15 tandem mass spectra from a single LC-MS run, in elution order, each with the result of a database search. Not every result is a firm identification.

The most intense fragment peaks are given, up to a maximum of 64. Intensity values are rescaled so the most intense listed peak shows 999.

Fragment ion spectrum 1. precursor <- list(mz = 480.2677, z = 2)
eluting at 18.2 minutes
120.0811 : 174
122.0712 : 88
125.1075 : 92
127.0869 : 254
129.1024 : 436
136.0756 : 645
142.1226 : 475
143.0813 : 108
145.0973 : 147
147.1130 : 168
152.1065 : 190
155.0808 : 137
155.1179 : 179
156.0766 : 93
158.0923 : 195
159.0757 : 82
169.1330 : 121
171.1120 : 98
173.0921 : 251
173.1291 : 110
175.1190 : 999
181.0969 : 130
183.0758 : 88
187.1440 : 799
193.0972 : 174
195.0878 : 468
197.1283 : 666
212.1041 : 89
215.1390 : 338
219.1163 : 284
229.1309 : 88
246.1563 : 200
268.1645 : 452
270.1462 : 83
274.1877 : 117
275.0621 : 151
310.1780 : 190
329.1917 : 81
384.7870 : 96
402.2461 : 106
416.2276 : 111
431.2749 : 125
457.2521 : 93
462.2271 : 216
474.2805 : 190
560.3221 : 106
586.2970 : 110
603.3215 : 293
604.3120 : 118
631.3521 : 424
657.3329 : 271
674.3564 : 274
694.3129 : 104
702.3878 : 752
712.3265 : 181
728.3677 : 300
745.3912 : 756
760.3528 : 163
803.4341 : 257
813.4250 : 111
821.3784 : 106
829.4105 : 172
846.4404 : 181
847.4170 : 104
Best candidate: LTAAEQK(carb)R - 90%
From protein: RNA helicase (PTSG_06886, F2UF32)
Fragment ions: 175.12 is y(1); 474.28 is y(3); 603.32 is y(4); 674.36 is y(5); 745.39 is y(6); 846.44 is y(7); 215.14 is b(2); 158.09 is y(1)-NH3; 329.19 is y(2)-NH3; 457.25 is y(3)-NH3; 586.30 is y(4)-NH3; 657.33 is y(5)-NH3; 728.37 is y(6)-NH3; 829.41 is y(7)-NH3; 197.13 is b(2)-H2O; 268.16 is b(3)-H2O; 187.14 is a(2); 143.08 is internal-AA; 145.10 is internal-TA-CO; 155.08 is internal-TA-H2O; 173.09 is internal-TA

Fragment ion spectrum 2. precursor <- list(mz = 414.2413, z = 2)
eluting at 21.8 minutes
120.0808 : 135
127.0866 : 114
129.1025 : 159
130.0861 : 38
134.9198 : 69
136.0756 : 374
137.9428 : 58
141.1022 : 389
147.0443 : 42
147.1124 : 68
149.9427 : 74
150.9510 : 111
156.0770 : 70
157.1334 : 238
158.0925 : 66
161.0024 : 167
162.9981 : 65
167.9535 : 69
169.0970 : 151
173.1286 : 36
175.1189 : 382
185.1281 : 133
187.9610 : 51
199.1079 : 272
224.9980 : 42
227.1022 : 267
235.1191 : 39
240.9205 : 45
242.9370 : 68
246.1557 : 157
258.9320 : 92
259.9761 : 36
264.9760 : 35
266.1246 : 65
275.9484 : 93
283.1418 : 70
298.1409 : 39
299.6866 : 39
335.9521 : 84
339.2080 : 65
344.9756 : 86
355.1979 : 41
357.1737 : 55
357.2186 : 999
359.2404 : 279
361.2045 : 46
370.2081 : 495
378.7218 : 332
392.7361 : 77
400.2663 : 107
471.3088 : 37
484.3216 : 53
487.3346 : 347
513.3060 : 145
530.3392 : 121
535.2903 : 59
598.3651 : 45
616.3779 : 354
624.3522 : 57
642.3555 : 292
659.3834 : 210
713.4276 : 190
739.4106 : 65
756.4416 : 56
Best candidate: APEK(carb)LAR - 90%
From protein: 3'(2'),5'-bisphosphate nucleotidase 1 (PTSG_10229, F2UQP2)
Fragment ions: 175.12 is y(1); 246.16 is y(2); 359.24 is y(3); 530.34 is y(4); 659.38 is y(5); 756.44 is y(6); 378.72 is y(6)++; 169.10 is b(2); 298.14 is b(3); 158.09 is y(1)-NH3; 642.36 is y(5)-NH3; 739.41 is y(6)-NH3; 370.21 is y(6)-NH3++; 141.10 is a(2)

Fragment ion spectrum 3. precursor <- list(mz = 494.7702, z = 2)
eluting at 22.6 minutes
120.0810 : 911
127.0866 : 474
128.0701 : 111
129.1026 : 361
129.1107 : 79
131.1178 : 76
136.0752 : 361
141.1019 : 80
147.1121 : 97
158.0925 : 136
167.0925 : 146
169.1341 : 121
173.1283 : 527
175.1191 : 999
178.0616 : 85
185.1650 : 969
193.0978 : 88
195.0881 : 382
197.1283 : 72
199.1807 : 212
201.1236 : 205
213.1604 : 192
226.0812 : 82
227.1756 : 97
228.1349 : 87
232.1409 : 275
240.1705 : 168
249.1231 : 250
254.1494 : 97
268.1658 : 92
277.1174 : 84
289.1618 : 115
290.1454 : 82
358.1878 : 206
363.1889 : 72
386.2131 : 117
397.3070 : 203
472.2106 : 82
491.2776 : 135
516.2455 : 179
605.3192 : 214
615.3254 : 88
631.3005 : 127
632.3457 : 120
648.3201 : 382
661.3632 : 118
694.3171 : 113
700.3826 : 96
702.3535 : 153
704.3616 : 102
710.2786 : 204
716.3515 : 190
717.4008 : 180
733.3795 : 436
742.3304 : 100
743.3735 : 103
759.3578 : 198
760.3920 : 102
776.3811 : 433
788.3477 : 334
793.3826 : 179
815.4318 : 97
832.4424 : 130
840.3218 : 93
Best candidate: IVQNMK(carb)GR - 65% or (carb)-IVQNMKGR - 15%
The doubt is over which residue is modified.
Fragment ions, taking the likeliest candidate: 175.12 is y(1); 232.14 is y(2); 648.32 is y(5); 776.38 is y(6); 213.16 is b(2); 158.09 is y(1)-NH3; 386.21 is y(3)-NH3; 631.30 is y(5)-NH3; 759.36 is y(6)-NH3; 185.17 is a(2)

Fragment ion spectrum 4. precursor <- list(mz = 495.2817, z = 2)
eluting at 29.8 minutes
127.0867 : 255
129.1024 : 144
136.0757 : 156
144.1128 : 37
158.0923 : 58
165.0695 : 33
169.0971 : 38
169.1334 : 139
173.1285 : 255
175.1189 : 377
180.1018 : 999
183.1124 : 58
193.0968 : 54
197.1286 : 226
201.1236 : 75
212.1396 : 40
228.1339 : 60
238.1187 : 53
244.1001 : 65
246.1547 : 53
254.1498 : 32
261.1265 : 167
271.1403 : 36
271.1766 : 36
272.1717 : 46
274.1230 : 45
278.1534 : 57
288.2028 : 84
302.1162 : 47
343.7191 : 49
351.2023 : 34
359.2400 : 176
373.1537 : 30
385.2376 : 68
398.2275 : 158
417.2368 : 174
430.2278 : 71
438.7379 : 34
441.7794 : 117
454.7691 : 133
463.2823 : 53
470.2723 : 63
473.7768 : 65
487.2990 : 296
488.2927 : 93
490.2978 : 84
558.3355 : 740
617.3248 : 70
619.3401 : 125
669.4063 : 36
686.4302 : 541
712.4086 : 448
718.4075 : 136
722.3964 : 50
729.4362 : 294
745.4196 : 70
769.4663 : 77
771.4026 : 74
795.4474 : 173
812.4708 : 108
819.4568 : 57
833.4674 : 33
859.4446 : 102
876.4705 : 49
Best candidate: IM(ox)K(carb)AQALR - 90%
From protein: 90-kDa heat-shock protein (PTSG_02153, F2U1D0)
Fragment ions: 175.12 is y(1); 288.20 is y(2); 359.24 is y(3); 487.30 is y(4); 558.34 is y(5); 729.44 is y(6); 876.47 is y(7); 438.74 is y(7)++; 261.13 is b(2); 158.09 is y(1)-NH3; 271.18 is y(2)-NH3; 470.27 is y(4)-NH3; 712.41 is y(6)-NH3; 812.47 is y(7)-CH4SO; 859.44 is y(7)-NH3; 430.23 is y(7)-NH3++; 197.13 is b(2)-CH4SO; 463.28 is precursor-CH4SO++; 271.14 is internal-AQA

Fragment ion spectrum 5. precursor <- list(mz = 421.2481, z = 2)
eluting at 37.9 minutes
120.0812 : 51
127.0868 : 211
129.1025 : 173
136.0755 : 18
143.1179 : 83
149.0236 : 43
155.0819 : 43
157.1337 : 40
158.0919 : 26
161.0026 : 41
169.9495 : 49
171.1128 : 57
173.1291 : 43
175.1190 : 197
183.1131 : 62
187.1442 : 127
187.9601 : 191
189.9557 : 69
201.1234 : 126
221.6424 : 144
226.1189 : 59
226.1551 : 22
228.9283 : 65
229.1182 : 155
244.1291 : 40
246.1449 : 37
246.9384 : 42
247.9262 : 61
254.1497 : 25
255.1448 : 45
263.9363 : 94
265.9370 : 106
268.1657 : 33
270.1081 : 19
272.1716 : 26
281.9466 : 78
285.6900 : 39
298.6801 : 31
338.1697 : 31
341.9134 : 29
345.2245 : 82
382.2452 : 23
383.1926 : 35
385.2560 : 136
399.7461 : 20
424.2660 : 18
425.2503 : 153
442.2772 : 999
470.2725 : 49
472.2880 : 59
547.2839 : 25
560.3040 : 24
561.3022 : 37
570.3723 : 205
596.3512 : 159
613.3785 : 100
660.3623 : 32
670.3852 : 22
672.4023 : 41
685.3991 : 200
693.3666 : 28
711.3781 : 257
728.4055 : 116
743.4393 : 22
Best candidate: IDK(carb)PGLR - 85%
From protein: Xaa-Pro dipeptidase (PTSG_03173, F2U4F7)
Fragment ions: 175.12 is y(1); 345.22 is y(3); 442.28 is y(4); 221.64 is y(4)++; 613.38 is y(5); 728.41 is y(6); 229.12 is b(2); 158.09 is y(1)-NH3; 424.27 is y(4)-H2O; 425.25 is y(4)-NH3; 596.35 is y(5)-NH3; 298.68 is y(5)-NH3++; 711.38 is y(6)-NH3; 383.19 is b(3)-NH3; 201.12 is a(2); 127.09 is internal-PG-CO; 143.12 is internal-GL-CO; 155.08 is internal-PG; 171.11 is internal-GL; 268.17 is internal-PGL

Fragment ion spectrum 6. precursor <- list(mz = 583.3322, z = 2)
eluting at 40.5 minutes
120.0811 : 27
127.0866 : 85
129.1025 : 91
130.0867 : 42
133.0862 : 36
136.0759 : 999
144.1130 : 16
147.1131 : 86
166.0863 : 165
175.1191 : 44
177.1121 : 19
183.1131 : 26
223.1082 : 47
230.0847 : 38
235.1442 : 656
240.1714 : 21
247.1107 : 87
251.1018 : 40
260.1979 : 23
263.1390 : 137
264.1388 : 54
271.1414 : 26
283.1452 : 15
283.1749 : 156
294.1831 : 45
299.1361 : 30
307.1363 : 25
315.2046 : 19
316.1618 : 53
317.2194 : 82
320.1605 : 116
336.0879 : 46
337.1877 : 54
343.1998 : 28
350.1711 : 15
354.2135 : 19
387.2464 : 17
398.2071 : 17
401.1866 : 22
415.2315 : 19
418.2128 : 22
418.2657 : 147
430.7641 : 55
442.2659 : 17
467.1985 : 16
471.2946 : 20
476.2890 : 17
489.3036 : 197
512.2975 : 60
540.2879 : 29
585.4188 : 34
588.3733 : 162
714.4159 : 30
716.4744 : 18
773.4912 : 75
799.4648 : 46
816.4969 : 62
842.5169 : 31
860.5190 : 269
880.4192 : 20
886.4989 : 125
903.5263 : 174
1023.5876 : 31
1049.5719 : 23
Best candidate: none found

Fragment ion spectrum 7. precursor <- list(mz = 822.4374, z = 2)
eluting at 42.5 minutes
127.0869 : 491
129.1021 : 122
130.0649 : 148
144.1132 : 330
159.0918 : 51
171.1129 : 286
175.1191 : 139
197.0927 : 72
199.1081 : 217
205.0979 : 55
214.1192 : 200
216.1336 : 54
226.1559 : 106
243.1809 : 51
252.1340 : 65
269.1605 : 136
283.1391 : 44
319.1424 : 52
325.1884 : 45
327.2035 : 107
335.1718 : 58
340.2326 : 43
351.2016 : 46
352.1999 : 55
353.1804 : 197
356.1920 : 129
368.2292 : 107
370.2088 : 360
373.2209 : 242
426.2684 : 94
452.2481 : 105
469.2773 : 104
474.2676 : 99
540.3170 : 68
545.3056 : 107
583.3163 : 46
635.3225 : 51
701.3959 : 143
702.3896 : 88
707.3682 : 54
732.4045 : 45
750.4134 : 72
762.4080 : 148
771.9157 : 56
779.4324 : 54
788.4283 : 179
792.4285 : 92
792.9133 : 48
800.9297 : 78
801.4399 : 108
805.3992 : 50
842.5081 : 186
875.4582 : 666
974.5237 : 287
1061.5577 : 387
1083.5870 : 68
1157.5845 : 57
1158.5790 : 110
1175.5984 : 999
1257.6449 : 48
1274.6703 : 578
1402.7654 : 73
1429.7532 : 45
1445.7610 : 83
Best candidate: TPK(carb)VNSVSSGVATPTR - 90%
From protein: cystathionine gamma-lyase (PTSG_08968, F2ULU1)
Fragment ions: 175.12 is y(1); 373.22 is y(3); 474.27 is y(4); 545.31 is y(5); 701.40 is y(7); 788.43 is y(8); 875.46 is y(9); 974.52 is y(10); 1061.56 is y(11); 1175.60 is y(12); 1274.67 is y(13); 1445.76 is y(14); 771.92 is y(15)++; 199.11 is b(2); 370.21 is b(3); 469.28 is b(4); 583.32 is b(5); 356.19 is y(3)-NH3; 1157.58 is y(12)-H2O; 1158.58 is y(12)-NH3; 1257.64 is y(13)-NH3; 352.20 is b(3)-H2O; 353.18 is b(3)-NH3; 452.25 is b(4)-NH3; 171.11 is a(2); 214.12 is internal-VN; 269.16 is internal-PK(carb); 368.23 is internal-PK(carb)V

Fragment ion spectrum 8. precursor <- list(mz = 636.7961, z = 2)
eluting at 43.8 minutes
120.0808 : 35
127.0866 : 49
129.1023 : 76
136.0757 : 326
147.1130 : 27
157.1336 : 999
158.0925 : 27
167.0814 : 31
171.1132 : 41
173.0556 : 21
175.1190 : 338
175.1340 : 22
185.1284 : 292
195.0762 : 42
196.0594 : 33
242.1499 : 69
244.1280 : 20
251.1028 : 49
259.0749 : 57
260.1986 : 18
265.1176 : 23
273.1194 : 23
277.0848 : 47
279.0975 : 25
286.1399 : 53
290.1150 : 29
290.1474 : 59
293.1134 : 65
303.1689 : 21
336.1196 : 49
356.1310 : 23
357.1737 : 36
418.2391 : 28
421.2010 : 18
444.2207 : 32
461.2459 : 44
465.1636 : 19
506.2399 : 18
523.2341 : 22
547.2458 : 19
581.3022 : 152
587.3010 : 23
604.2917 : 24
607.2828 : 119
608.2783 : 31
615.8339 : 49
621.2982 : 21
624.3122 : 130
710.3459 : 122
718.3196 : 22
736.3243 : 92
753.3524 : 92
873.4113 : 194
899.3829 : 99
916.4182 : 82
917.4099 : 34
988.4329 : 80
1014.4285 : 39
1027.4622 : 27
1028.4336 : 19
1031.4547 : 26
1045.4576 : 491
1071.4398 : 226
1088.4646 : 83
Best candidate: ALGDYEYK(carb)DR - 90%
From protein: PPM-type phosphatase domain-containing protein (PTSG_04555, F2U7S1)
Fragment ions: 175.12 is y(1); 290.15 is y(2); 461.25 is y(3); 624.31 is y(4); 753.35 is y(5); 916.42 is y(6); 1031.45 is y(7); 1088.46 is y(8); 185.13 is b(2); 242.15 is b(3); 357.17 is b(4); 158.09 is y(1)-NH3; 273.12 is y(2)-NH3; 444.22 is y(3)-NH3; 607.28 is y(4)-NH3; 736.32 is y(5)-NH3; 899.38 is y(6)-NH3; 1014.43 is y(7)-NH3; 1071.44 is y(8)-NH3; 157.13 is a(2); 171.11 is internal-LG; 173.06 is internal-GD; 251.10 is internal-DY-CO; 265.12 is internal-YE-CO; 279.10 is internal-DY; 286.14 is internal-LGD; 293.11 is internal-YE; 336.12 is internal-GDY; 465.16 is internal-GDYE; 136.08 is immonium Y

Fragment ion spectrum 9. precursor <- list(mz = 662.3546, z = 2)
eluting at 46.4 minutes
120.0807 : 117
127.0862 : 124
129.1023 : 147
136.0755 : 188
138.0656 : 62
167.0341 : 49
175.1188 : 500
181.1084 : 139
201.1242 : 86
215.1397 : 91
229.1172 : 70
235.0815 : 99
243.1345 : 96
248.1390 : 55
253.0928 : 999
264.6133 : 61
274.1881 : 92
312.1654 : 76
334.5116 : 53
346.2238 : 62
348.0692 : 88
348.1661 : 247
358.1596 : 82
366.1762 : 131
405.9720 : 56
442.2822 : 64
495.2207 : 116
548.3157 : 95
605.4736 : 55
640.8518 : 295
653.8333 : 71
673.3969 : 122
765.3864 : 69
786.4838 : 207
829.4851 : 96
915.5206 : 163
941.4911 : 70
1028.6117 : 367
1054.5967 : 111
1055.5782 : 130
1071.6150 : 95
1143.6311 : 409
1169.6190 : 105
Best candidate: HDLELQEIK(carb)R - 85%
From protein: ATP-dependent RNA helicase RhlE (PTSG_00624, F2TX07)
Fragment ions: 175.12 is y(1); 346.22 is y(2); 829.49 is y(6); 1071.62 is y(8); 253.09 is b(2); 366.18 is b(3); 495.22 is b(4); 442.28 is y(3)-NH3; 1054.60 is y(8)-NH3; 1169.62 is y(9)-NH3; 235.08 is b(2)-H2O; 348.17 is b(3)-H2O; 653.83 is precursor-NH3++; 201.12 is internal-DL-CO; 215.14 is internal-LE-CO; 229.12 is internal-DL; 243.13 is internal-LE; 358.16 is internal-DLE

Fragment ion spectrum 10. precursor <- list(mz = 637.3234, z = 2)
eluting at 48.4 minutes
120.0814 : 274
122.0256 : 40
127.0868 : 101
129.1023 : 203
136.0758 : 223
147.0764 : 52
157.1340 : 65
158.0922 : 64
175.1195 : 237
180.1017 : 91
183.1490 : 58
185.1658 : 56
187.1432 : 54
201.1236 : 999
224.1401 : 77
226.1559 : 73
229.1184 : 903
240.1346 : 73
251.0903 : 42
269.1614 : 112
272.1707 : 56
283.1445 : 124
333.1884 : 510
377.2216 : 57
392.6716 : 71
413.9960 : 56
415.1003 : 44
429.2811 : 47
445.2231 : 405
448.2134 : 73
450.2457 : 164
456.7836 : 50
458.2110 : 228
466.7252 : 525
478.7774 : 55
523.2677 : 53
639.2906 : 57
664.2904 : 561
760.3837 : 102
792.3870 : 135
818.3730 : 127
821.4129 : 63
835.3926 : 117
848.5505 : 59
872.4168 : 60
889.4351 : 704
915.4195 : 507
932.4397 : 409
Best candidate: DLLPK(carb)SEDGTR - 80%
Fragment ions: 175.12 is y(1); 333.19 is y(3); 448.21 is y(4); 664.29 is y(6); 835.39 is y(7); 932.44 is y(8); 466.73 is y(8)++; 523.27 is y(9)++; 229.12 is b(2); 158.09 is y(1)-NH3; 915.42 is y(8)-NH3; 458.21 is y(8)-NH3++; 201.12 is a(2); 269.16 is internal-PK(carb)

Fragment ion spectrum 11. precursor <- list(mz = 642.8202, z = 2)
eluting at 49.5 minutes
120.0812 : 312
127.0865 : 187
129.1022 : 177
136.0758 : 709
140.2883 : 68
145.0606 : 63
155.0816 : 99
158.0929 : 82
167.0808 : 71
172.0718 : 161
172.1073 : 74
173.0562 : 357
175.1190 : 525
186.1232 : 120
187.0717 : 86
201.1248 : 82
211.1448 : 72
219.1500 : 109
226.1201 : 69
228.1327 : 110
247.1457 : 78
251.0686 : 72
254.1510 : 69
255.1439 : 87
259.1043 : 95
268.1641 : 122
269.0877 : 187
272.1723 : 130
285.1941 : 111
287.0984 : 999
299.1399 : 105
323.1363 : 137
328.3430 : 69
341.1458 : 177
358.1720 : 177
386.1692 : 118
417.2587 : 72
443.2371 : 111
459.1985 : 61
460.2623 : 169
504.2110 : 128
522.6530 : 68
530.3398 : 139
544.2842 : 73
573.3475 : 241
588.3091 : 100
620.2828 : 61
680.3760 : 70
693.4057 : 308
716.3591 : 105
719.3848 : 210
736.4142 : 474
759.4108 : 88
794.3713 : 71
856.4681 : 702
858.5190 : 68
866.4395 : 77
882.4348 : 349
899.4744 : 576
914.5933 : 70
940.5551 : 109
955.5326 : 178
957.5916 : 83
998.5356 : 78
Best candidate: DGNVYYLNK(carb)R - 90%
From protein: Kinesin-like protein (PTSG_01551, F2U0P1)
Fragment ions: 175.12 is y(1); 460.26 is y(3); 573.35 is y(4); 736.41 is y(5); 899.47 is y(6); 998.54 is y(7); 173.06 is b(2); 287.10 is b(3); 386.17 is b(4); 158.09 is y(1)-NH3; 443.24 is y(3)-NH3; 719.38 is y(5)-NH3; 269.09 is b(3)-H2O; 145.06 is a(2); 259.10 is a(3); 358.17 is a(4); 172.07 is internal-GN; 228.13 is internal-LN; 136.08 is immonium Y

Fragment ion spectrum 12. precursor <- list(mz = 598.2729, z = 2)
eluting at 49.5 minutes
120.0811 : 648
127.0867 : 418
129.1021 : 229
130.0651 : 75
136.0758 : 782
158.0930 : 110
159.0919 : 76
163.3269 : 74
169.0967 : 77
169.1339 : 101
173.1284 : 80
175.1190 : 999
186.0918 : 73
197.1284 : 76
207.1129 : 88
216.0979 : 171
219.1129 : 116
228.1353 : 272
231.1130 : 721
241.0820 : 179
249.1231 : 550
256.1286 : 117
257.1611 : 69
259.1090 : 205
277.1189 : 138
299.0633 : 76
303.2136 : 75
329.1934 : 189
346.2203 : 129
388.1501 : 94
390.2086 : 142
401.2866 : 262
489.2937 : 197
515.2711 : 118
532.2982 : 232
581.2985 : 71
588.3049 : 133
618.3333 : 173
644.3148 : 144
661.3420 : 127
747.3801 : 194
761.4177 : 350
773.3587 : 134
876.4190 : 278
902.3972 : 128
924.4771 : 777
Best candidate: EFEEEWK(carb)R - 90%
From protein: Myosin (PTSG_02918, F2U3Q4)
Fragment ions: 175.12 is y(1); 346.22 is y(2); 532.30 is y(3); 661.34 is y(4); 277.12 is b(2); 158.09 is y(1)-NH3; 329.19 is y(2)-NH3; 515.27 is y(3)-NH3; 644.31 is y(4)-NH3; 773.36 is y(5)-NH3; 902.40 is y(6)-NH3; 259.11 is b(2)-H2O; 388.15 is b(3)-H2O; 249.12 is a(2); 120.08 is immonium F; 159.09 is immonium W

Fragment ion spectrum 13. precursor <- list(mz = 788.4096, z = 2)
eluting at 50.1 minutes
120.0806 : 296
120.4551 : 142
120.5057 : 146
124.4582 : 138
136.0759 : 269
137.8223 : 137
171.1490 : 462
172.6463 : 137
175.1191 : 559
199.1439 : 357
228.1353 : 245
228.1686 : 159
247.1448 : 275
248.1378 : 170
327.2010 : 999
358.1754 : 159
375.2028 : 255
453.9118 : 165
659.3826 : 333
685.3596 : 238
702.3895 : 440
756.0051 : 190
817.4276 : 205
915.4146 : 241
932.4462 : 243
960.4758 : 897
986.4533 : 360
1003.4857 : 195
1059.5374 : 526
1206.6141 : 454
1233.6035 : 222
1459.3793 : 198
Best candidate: VVQFVADDGPK(carb)TTR - 75%
Fragment ions: 175.12 is y(1); 702.39 is y(6); 817.43 is y(7); 932.45 is y(8); 1003.49 is y(9); 199.14 is b(2); 327.20 is b(3); 685.36 is y(6)-NH3; 915.41 is y(8)-NH3; 986.45 is y(9)-NH3; 171.15 is a(2); 228.14 is internal-VQ; 247.14 is internal-FV; 375.20 is internal-VQF; 120.08 is immonium F

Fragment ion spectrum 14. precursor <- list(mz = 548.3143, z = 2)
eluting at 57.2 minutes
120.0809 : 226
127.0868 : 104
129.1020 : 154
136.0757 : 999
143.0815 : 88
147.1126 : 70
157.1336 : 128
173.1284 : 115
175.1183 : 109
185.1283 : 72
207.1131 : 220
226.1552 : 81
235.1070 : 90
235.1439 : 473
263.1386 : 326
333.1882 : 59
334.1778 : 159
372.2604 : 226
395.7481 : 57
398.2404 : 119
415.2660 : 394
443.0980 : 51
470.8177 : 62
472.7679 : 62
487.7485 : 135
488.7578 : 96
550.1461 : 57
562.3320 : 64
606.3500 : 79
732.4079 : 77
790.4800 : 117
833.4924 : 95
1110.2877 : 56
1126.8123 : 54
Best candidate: VYAISFPK(carb)K - 90%
From protein: threonine--tRNA ligase (PTSG_08435, F2UJP0)
Fragment ions: 147.11 is y(1); 415.27 is y(3); 562.33 is y(4); 833.49 is y(7); 263.14 is b(2); 334.18 is b(3); 129.10 is y(1)-H2O; 398.24 is y(3)-NH3; 235.14 is a(2); 157.13 is internal-AI-CO; 185.13 is internal-AI; 207.11 is internal-YA-CO; 235.11 is internal-YA; 120.08 is immonium F; 136.08 is immonium Y

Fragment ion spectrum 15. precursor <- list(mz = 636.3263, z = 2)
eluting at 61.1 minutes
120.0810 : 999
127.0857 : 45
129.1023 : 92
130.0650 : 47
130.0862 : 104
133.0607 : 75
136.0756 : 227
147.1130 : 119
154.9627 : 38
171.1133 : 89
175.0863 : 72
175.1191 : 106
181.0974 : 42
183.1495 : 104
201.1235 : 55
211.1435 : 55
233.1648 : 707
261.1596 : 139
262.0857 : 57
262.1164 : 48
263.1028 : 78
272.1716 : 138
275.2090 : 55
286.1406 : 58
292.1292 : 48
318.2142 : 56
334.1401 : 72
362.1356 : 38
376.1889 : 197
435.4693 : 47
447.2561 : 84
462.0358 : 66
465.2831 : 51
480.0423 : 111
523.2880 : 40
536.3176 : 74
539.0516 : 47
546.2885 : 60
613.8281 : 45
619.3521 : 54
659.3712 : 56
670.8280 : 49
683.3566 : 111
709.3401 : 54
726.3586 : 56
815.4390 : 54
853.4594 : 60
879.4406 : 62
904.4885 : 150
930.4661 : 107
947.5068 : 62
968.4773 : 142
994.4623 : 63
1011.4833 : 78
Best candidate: LFDAVM(ox)NFK(carb)K - 90%
From protein: Elongation factor 2 (PTSG_10759, F2UQA6)
Fragment ions: 147.11 is y(1); 318.21 is y(2); 465.28 is y(3); 726.36 is y(5); 1011.48 is y(8); 261.16 is b(2); 376.19 is b(3); 546.29 is b(5); 129.10 is y(1)-H2O; 130.09 is y(1)-NH3; 709.34 is y(5)-NH3; 879.44 is y(7)-NH3; 994.46 is y(8)-NH3; 233.16 is a(2); 171.11 is internal-AV; 262.09 is internal-M(ox)N; 262.12 is internal-NF; 263.10 is internal-FD; 286.14 is internal-DAV; 334.14 is internal-FDA; 120.08 is immonium F

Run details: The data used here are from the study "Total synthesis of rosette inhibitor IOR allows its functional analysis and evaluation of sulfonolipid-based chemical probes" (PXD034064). The study examines the function and protein binding partners of the bacterial sulfonolipid IOR-1A, an inhibitor of rosette formation in the choanoflagellate Salpingoeca rosetta. Synthetic photoaffinity IOR probes were applied to live cells or lysates of S. rosetta and of the bacteria Algoriphagus machipongonensis and Echinicola pacifica. After UV crosslinking, probe-bound proteins were enriched and identified by chemical proteomics. Protein cleavage by trypsin.